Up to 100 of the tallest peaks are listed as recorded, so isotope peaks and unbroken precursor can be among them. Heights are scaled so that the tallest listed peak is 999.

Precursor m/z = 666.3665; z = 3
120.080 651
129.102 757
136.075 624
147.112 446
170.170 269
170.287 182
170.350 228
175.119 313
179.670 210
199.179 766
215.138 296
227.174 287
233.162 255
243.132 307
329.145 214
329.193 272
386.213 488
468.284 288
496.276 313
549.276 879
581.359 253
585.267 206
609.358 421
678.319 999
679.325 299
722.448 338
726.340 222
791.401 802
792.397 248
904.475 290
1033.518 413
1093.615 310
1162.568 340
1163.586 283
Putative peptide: IIDGPIILEELLEYGGPR
Probability: 0.99
Elemental formula: C92H149N21O28
Share of listed intensity explained: 67%
Bond coverage: 13 of 17
Neutral mass: 1996.078 Da
Order not shown by the fragments: D3-P5, G16-P17
Ions assigned: 136.075: Y immonium; 175.119: y(1); 199.179: a(2); 215.138: int LE-CO; 227.174: b(2); 243.132: int LE; 329.193: y(3); 386.213: y(4); 496.276: b(5); 549.276: y(5); 609.358: b(6); 678.319: y(6); 679.325: y(6) isotope; 722.448: b(7); 791.401: y(7); 792.397: y(7) isotope; 904.475: y(8); 1033.518: y(9); 1093.615: b(10); 1162.568: y(10)

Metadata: Protease used: trypsin. The instrument in this experiment was Orbitrap Exploris 480; ions were fragmented by HCD.